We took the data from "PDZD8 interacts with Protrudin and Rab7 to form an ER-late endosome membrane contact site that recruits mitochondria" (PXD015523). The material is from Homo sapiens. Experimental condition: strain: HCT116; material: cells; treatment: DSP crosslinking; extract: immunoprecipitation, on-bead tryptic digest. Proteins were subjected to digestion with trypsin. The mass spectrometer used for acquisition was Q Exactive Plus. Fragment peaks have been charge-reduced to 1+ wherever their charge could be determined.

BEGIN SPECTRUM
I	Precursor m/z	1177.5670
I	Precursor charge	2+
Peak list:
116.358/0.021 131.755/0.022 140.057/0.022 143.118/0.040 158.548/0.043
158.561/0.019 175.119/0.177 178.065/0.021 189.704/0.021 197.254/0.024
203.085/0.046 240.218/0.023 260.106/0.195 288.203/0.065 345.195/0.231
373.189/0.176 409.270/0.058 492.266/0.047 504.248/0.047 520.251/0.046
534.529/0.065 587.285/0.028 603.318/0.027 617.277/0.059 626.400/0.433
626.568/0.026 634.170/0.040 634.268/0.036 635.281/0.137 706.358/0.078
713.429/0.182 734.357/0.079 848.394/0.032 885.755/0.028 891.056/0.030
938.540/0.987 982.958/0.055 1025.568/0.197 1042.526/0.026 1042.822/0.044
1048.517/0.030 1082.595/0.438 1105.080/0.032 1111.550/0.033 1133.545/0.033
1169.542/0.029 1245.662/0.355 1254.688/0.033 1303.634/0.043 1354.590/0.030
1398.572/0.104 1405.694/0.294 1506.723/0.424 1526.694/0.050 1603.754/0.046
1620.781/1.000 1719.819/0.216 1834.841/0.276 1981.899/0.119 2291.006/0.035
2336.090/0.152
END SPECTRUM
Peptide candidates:
- MAGIFDVNTC(cam)YGSPQSPQLIR [0.99]
Mods: carbamidomethylation on C10; Molecular formula: C102H160N28O32S2; Calculated monoisotopic mass: 2353.1195 Da; Explained intensity: 83%; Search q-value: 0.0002; From protein: Nucleoporin NDC1 (NDC1, Q9BTX1); Location: 459-479; Residues the ladder does not order: M1-A2, P14-Q15, P17-L19
Ion assignments:
175.119 → y1
203.085 → b2
260.106 → b3
288.203 → y2
345.195 → a4
373.189 → b4
492.266 → a5
520.251 → b5
617.277 → b6-H2O
626.400 → y5
635.281 → b6
706.358 → a7
713.429 → y6
734.357 → b7
848.394 → b8
938.540 → y8
982.958 → y17-NH3 2+
1025.568 → y9
1082.595 → y10
1245.662 → y11
1398.572 → b13-H2O
1405.694 → y12
1506.723 → y13
1603.754 → y14-NH3
1620.781 → y14
1719.819 → y15
1834.841 → y16